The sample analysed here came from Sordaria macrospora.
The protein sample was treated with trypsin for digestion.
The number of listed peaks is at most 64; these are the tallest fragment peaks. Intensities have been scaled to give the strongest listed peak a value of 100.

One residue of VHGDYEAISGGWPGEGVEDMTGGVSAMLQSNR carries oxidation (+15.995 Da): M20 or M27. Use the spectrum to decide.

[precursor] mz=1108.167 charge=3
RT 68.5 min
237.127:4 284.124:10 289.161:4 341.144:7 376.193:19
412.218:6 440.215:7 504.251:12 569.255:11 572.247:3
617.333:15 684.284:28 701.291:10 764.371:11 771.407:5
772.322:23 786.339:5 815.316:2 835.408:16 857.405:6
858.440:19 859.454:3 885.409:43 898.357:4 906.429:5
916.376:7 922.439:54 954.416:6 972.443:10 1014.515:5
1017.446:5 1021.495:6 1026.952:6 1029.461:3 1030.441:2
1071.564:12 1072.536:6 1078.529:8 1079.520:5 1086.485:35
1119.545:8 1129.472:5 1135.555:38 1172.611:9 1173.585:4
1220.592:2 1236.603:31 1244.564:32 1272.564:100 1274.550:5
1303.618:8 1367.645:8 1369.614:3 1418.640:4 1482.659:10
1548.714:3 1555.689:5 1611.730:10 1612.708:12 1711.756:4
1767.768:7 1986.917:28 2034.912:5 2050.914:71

There is a fit between y8 at 922.439, y11 at 1135.555 and y12 at 1236.603 and M27, and none between y8 at 922.439, y11 at 1135.555 and y12 at 1236.603 and M20. The site is M27: VHGDYEAISGGWPGEGVEDMTGGVSAM[+15.9949]LQSNR.

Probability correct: 0.99
Peak labels: 1272.564 = b12; 2050.914 = y20; 922.439 = y8; 885.409 = b8; 1135.555 = y11; 1086.485 = b11; 1244.564 = a12; 1236.603 = y12; 1986.917 = y20-CH4SO; 772.322 = b7; 858.440 = y8-CH4SO; 376.193 = y3; 835.408 = y7; 617.333 = y5; 504.251 = y4; 1612.708 = b16; 569.255 = PGEGVE internal; 764.371 = y6; 284.124 = PGE internal; 1482.659 = y14; 701.291 = b6; 972.443 = b9; 1611.730 = y15; 1078.529 = y10; 1367.645 = y13; 341.144 = PGEG internal; 440.215 = PGEGV internal; 1021.495 = y9; 954.416 = b9-H2O; 1017.446 = y20-NH3++; 771.407 = y7-CH4SO; 1555.689 = b15; 1711.756 = b17; 289.161 = y2; 1029.461 = b10; 1369.614 = b13; 572.247 = b5